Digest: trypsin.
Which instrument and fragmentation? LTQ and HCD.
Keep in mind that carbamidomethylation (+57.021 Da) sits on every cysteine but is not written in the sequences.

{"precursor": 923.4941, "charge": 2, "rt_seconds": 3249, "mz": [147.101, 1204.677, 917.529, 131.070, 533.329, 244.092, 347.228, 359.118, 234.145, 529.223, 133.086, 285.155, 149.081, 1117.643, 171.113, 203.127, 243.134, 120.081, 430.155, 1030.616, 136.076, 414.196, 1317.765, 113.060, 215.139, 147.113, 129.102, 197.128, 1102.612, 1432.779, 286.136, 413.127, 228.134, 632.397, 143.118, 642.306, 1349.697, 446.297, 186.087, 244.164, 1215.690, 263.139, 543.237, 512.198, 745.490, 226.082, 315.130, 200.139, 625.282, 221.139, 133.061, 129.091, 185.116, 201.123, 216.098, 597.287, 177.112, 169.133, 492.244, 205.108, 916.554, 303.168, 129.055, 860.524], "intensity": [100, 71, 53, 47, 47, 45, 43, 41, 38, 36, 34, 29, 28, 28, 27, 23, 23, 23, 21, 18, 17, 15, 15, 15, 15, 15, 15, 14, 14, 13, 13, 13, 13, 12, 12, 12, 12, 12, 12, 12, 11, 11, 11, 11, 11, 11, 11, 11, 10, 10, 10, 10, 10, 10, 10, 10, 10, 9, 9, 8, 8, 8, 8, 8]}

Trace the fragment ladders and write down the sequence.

The precursor m/z of 923.4941 at charge 2+ translates to a neutral mass of 1844.974 Da.

y series, read from the C-terminus, beginning at water plus a proton (19.018):
y1 147.113: +128.095 = K
y2 234.145: +87.032 = S
y3 347.228: +113.083 = L/I
y4 446.297: +99.069 = V
y5 533.329: +87.032 = S
y6 632.397: +99.068 = V
y 917.529: +285.132 = a gap that fits E + R, or V + W (order open)
y 1030.616: +113.087 = L/I
y 1117.643: +87.027 = S
y 1204.677: +87.034 = S
y 1317.765: +113.088 = L/I
y 1432.779: +115.014 = D
Step from the last y ion to MH+: 413.20 = a gap that this step does not resolve

Start at 1.007 (a proton) and follow the b series from the N-terminus:
b2 171.113: +170.106 = a gap that fits A + V, or G + L/I (order open)
b3 285.155: +114.042 = N
b4 414.196: +129.041 = E
b5 529.223: +115.027 = D
b6 642.306: +113.083 = L/I

Partial sequence: {170.106}NEDLSSL{285.132}VSVLSK. Mass does not tell L from I, so L stands for either.

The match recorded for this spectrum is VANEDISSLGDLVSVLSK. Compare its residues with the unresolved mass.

VA accounts for the 170.106 gap (calc. 170.106).
GDL accounts for the 285.132 gap (calc. 285.132).
Whole peptide: calculated 1844.973 Da, measured 1844.974.

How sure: near certain, 99%
Marked peaks:
129.102: y(1)-H2O
143.118: a(2)
147.113: y(1)
171.113: b(2)
186.087: internal-AN
201.123: internal-IS
216.098: internal-NE-CO
226.082: internal-NE-H2O
234.145: y(2)
244.092: internal-NE
285.155: b(3)
315.130: internal-ANE
347.228: y(3)
359.118: internal-NED
414.196: b(4)
430.155: internal-ANED
446.297: y(4)
512.198: b(5)-NH3
529.223: b(5)
533.329: y(5)
625.282: b(6)-NH3
632.397: y(6)
642.306: b(6)
917.529: y(9)
1030.616: y(10)
1117.643: y(11)
1204.677: y(12)
1317.765: y(13)
1432.779: y(14)